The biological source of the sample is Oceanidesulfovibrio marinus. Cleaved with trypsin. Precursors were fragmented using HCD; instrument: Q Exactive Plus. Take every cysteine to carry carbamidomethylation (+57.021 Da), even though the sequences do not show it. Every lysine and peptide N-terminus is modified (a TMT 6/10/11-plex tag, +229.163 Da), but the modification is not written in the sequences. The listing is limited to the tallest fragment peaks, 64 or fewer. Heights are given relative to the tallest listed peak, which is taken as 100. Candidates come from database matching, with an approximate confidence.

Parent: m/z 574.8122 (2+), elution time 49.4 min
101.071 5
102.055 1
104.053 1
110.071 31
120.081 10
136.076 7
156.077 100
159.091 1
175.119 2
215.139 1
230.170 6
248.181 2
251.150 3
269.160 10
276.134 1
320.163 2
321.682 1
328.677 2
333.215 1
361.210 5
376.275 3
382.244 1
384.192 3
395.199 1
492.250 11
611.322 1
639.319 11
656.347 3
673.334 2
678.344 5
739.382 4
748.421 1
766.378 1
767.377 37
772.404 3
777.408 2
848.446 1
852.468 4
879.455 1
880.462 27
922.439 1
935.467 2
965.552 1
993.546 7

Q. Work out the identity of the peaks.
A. 156.077 = y1; 269.160 = y2; 382.244 = y3; 361.210 = b1; 492.250 = b2; 639.319 = b3; 767.377 = b4; 880.462 = b5; 993.546 = b6; 251.150 = y2-H2O; 333.215 = a1; 611.322 = a3; 739.382 = a4; 852.468 = a5; 965.552 = a6; 276.134 = int FQ; 101.071 = immonium Q; 104.053 = immonium M; 110.071 = immonium H; 120.081 = immonium F; 230.170 = cleaved tag

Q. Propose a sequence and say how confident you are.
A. MMFQLIH
Probability correct: 99%

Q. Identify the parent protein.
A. 4Fe-4S dicluster domain-containing protein (DQK91_21730, A0A6P1ZAH7), residues 245 to 251.

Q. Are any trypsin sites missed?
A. Missed cleavages: none.

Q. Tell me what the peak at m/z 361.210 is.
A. The peak at m/z 361.210 comes from b1, that is, the first residue (M), charge 1+.